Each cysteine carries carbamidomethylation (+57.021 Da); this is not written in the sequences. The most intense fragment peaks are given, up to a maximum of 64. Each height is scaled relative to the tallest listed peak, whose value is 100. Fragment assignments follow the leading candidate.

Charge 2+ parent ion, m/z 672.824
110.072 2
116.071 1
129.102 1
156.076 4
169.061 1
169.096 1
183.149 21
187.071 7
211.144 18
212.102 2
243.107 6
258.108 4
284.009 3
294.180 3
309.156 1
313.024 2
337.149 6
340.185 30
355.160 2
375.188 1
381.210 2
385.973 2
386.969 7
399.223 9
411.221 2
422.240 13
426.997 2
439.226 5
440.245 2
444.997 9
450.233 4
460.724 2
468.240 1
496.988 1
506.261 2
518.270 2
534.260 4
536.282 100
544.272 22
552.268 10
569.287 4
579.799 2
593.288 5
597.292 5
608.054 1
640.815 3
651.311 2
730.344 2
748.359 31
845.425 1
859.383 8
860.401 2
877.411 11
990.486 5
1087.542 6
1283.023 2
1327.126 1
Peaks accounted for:
- y1 +H, 156.076
- y2 +S, 243.107
- y4 +PV, 439.226
- y5 +P, 536.282
- y6 +D, 651.311
- y7 +P, 748.359
- y8 +E, 877.411
- y9 +I, 990.486
- y10 +P, 1087.542
- y10^2+, 544.272
- y11^2+ +A, 579.799
- b2 +EG, 187.071
- b3 +A, 258.108
- b4 +P, 355.160
- b5 +I, 468.240
- b6 +E, 597.292
- y5-H2O, 518.270
- y7-H2O, 730.344
- y8-H2O, 859.383
- b2-H2O, 169.061
- b4-H2O, 337.149
- b5-H2O, 450.233
- a6, 569.287
- internal-AP, 169.096
- internal-PI-CO, 183.149
- internal-PI, 211.144
- internal-PPV, 294.180
- internal-PIE, 340.185
- internal-PPVS, 381.210
- internal-APIE, 411.221
- internal-PDPPV, 506.261
- internal-PIEPD, 552.268
- internal-PDPPVS, 593.288
- imm(H), 110.072
Candidate peptides: {"EGAPIEPDPPVSH": "99%"}
Molecular formula: C59H89N15O21 | Calculated monoisotopic mass: 1343.6357 Da | Protein match: Serine/threonine-protein phosphatase PGAM5, mitochondrial (PGAM5, Q96HS1) | Species: Homo sapiens | Measured neutral mass: 1343.633 Da | Residues whose order the peaks leave open: E1-G2, P10-V11

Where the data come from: Organism: Homo sapiens. The technique used to fragment the peptides was HCD.